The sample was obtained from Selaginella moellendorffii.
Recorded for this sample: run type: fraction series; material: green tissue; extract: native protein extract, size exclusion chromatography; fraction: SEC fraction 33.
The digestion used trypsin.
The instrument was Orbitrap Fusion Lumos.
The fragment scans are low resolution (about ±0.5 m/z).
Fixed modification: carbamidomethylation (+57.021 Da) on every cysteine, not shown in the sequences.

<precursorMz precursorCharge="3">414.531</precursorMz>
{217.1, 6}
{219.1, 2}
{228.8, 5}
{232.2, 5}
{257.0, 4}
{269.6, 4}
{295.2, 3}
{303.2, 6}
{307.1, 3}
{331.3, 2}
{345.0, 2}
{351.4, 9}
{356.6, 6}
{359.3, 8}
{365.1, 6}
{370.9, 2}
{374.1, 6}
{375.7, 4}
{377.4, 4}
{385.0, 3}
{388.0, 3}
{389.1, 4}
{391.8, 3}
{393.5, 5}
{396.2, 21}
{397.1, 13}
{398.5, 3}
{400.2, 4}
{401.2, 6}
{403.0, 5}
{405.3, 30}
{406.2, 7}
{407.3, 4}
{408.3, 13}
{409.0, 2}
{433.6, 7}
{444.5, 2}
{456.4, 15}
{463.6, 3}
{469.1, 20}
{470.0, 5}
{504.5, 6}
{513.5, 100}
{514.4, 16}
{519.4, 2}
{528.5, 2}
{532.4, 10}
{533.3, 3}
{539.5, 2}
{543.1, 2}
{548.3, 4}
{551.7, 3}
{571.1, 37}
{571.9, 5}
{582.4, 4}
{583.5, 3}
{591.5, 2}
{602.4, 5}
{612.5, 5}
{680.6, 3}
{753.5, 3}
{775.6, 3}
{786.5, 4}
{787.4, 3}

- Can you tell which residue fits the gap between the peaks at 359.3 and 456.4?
  A residue mass of 97.1, that of proline (P), matches the observed gap of 97.1.

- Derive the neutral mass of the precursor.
  The value is 1240.571 Da, the product of (m/z − 1.00728) and 3.

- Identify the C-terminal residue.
  K (lysine).

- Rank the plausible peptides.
  TDIHDFGPPDK (secure, 99%)

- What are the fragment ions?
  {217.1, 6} b2
{219.1, 2} unassigned
{228.8, 5} unassigned
{232.2, 5} unassigned
{257.0, 4} unassigned
{269.6, 4} unassigned
{295.2, 3} unassigned
{303.2, 6} unassigned
{307.1, 3} unassigned
{331.3, 2} unassigned
{345.0, 2} unassigned
{351.4, 9} unassigned
{356.6, 6} unassigned
{359.3, 8} y3
{365.1, 6} unassigned
{370.9, 2} unassigned
{374.1, 6} unassigned
{375.7, 4} unassigned
{377.4, 4} unassigned
{385.0, 3} unassigned
{388.0, 3} unassigned
{389.1, 4} unassigned
{391.8, 3} unassigned
{393.5, 5} unassigned
{396.2, 21} unassigned
{397.1, 13} unassigned
{398.5, 3} unassigned
{400.2, 4} unassigned
{401.2, 6} unassigned
{403.0, 5} unassigned
{405.3, 30} unassigned
{406.2, 7} unassigned
{407.3, 4} unassigned
{408.3, 13} unassigned
{409.0, 2} unassigned
{433.6, 7} unassigned
{444.5, 2} unassigned
{456.4, 15} y4
{463.6, 3} unassigned
{469.1, 20} unassigned
{470.0, 5} unassigned
{504.5, 6} unassigned
{513.5, 100} y9^2+ or y5
{514.4, 16} unassigned
{519.4, 2} unassigned
{528.5, 2} unassigned
{532.4, 10} unassigned
{533.3, 3} unassigned
{539.5, 2} unassigned
{543.1, 2} unassigned
{548.3, 4} unassigned
{551.7, 3} unassigned
{571.1, 37} y10^2+
{571.9, 5} unassigned
{582.4, 4} b5
{583.5, 3} unassigned
{591.5, 2} unassigned
{602.4, 5} unassigned
{612.5, 5} unassigned
{680.6, 3} unassigned
{753.5, 3} unassigned
{775.6, 3} y7
{786.5, 4} b7
{787.4, 3} unassigned

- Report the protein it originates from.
  PsbP C-terminal domain-containing protein (SELMODRAFT_74043, D8QN05), residues 59 to 69; it is shared, with other genes numbering 1.

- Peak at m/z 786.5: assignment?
  The ion b7 gives the peak at m/z 786.5; it corresponds to the first 7 residues (TDIHDFG), charge 1+.

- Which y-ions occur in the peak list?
  y3, y4, y7 and y10.